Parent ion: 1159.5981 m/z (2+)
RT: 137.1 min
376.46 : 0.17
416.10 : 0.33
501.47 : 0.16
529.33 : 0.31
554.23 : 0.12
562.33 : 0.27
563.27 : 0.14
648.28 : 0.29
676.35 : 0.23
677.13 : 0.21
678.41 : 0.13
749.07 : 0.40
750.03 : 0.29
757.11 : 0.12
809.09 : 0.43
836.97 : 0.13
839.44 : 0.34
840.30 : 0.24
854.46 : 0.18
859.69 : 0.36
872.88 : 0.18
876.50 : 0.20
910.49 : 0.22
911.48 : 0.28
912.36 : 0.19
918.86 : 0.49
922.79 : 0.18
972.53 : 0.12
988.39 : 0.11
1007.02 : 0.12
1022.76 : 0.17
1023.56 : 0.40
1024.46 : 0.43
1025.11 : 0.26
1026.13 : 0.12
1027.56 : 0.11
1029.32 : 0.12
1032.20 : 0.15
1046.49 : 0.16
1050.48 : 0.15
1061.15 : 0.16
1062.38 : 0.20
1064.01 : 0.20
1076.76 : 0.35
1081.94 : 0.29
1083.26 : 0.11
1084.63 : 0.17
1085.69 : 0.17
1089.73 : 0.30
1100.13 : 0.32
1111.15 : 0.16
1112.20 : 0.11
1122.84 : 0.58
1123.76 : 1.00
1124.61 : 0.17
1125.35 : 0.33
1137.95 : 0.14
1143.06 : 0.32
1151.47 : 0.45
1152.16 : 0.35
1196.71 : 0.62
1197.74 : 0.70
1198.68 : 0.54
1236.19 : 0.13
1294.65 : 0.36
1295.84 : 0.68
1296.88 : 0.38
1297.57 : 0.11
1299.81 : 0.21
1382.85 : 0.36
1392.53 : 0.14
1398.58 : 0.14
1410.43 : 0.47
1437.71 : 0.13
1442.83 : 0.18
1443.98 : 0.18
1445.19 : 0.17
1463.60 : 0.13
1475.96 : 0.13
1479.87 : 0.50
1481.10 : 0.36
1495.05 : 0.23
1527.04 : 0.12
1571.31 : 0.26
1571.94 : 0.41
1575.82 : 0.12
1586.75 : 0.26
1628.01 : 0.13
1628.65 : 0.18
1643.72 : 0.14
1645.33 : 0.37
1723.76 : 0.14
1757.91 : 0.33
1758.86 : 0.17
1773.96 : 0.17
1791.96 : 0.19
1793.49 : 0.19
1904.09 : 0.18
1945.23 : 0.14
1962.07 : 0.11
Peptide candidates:
- [+229.1629]-GELFYANGDVFQGEWK[+229.1629] (prob. 0.99)
Modified residues: a TMT 6/10/11-plex tag on the N-terminus and a TMT 6/10/11-plex tag on K16
Molecular formula: C103[13C]8H158N22[15N]2O30
Precursor error: +1.4 ppm
Explained intensity: 28%
Backbone bonds with an ion: 12 of 15
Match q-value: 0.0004
Protein: Phosphatidylinositol-4-phosphate 5-kinase (PAPYR_4355, A0ABQ8UMC9)
Protein's organism: Paratrimastix pyriformis
Order taken from the database: G1-E2, G8-D9, Q12-G13
Peak annotations:
1295.84 b10
1196.71 b9
1122.84 y7
1479.87 y11
1151.47 precursor-NH3++
1024.46 b7
1023.56 y6
1296.88 b10 M+1
1294.65 y9
839.44 b5
416.10 b2
529.33 b3
562.33 y2
676.35 b4
910.49 b6
876.50 y5
1443.98 b11 M+1
1442.83 b11
376.46 y1
501.47 a3
1628.01 b13

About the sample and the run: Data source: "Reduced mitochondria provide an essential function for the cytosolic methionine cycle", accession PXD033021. Sample: Paratrimastix pyriformis. Conditions of this sample: material: cells; tmt channels: differential centrifugation subcellular fractions (LOPIT). The digest was prepared with trypsin. Data were collected with CID fragmentation on Orbitrap Fusion. Fragment tolerance: 0.5 m/z.